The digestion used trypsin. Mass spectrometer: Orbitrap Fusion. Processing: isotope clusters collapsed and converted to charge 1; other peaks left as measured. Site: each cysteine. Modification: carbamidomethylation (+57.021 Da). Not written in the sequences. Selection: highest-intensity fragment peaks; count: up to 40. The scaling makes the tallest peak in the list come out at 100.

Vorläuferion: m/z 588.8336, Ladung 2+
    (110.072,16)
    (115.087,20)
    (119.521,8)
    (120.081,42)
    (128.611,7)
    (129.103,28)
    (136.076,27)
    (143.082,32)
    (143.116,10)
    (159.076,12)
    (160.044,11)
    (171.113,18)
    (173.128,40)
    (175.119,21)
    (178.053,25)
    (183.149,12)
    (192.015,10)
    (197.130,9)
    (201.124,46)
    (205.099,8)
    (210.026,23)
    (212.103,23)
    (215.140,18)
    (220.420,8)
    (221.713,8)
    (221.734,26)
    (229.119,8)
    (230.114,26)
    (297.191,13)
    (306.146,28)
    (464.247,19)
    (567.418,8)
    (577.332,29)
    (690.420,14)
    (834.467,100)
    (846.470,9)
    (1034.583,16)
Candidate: AASLGSLLTSTR
Posterior probability: 99%
Modifications: none
Formula: C49H89N15O18
Monoisotopic mass: 1175.6510 Da
Mass error: +1.4 ppm
Bonds covered: 7 of 11
Precursor neutral mass: 1175.653 Da
Fragment assignments:
    (110.072,16) [unassigned]
    (115.087,20) [a2]
    (119.521,8) [unassigned]
    (120.081,42) [unassigned]
    (128.611,7) [unassigned]
    (129.103,28) [unassigned]
    (136.076,27) [unassigned]
    (143.082,32) [b2]
    (143.116,10) [unassigned]
    (159.076,12) [unassigned]
    (160.044,11) [unassigned]
    (171.113,18) [unassigned]
    (173.128,40) [unassigned]
    (175.119,21) [y1]
    (178.053,25) [unassigned]
    (183.149,12) [unassigned]
    (192.015,10) [unassigned]
    (197.130,9) [unassigned]
    (201.124,46) [unassigned]
    (205.099,8) [unassigned]
    (210.026,23) [unassigned]
    (212.103,23) [b3-H2O]
    (215.140,18) [unassigned]
    (220.420,8) [unassigned]
    (221.713,8) [unassigned]
    (221.734,26) [unassigned]
    (229.119,8) [unassigned]
    (230.114,26) [b3]
    (297.191,13) [unassigned]
    (306.146,28) [unassigned]
    (464.247,19) [y4]
    (567.418,8) [unassigned]
    (577.332,29) [y5]
    (690.420,14) [y6]
    (834.467,100) [y8]
    (846.470,9) [unassigned]
    (1034.583,16) [y10]